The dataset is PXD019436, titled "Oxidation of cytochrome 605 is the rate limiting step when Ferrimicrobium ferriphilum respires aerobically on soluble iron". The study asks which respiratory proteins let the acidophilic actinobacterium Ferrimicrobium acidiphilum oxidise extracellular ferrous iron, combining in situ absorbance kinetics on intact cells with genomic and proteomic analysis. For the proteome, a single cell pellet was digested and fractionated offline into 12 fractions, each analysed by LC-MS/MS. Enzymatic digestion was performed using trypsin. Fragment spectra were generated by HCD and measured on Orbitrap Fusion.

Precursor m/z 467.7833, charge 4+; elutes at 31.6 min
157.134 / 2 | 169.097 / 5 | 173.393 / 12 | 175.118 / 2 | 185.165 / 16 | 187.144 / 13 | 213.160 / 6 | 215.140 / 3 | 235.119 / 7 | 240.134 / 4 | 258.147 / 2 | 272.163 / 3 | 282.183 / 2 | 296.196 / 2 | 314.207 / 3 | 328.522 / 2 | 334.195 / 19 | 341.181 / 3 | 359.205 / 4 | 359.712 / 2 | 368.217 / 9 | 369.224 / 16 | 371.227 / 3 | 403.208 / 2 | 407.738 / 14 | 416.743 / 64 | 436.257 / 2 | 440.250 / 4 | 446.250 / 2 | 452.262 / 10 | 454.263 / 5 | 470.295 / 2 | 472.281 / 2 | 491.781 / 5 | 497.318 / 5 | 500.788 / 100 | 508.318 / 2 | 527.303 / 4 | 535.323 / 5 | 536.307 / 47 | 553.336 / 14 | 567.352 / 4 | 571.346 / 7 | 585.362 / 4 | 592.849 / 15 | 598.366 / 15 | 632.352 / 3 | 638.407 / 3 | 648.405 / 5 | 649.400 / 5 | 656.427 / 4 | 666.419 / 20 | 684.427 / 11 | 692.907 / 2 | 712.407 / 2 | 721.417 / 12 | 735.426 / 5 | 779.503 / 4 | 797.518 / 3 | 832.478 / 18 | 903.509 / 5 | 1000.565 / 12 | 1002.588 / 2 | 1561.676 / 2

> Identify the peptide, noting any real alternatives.
VITLGSLLAPAPHTKPPR - 99%

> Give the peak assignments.
500.788 [y9++], 416.743 [y7++], 536.307 [y10++], 666.419 [b7-H2O], 334.195 [y9+++], 832.478 [y7], 185.165 [a2], 369.224 [y3], 592.849 [y11++], 598.366 [y5], 553.336 [b6-H2O], 407.738 [y7-H2O++], 187.144 [int IT-CO], 721.417 [y14++], 1000.565 [y9], 684.427 [b7], 452.262 [y8++], 368.217 [y6++], 235.119 [int PH], 571.346 [b6], 213.160 [b2], 903.509 [y8], 497.318 [y4], 491.781 [y9-H2O++], 735.426 [y6], 169.097 [int AP], 527.303 [y10-H2O++], 779.503 [b8-H2O], 240.134 [int APA], 797.518 [b8], 314.207 [b3], 632.352 [int PAPHTK], 371.227 [int LGSL], 272.163 [int TLG], 215.140 [int IT], 712.407 [y14-H2O++], 692.907 [y13++], 403.208 [int PAPH], 258.147 [int LGS], 296.196 [b3-H2O], 175.118 [y1], 282.183 [int LAP]

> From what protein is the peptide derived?
PAC2 family protein (FEAC_07250, A0A0D8FWE7), residues 126 to 143.

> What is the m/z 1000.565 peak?
The ion at m/z 1000.565 is y9, corresponding to the last 9 residues (PAPHTKPPR), charge 1+.

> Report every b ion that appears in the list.
b2, b3, b6, b7 and b8.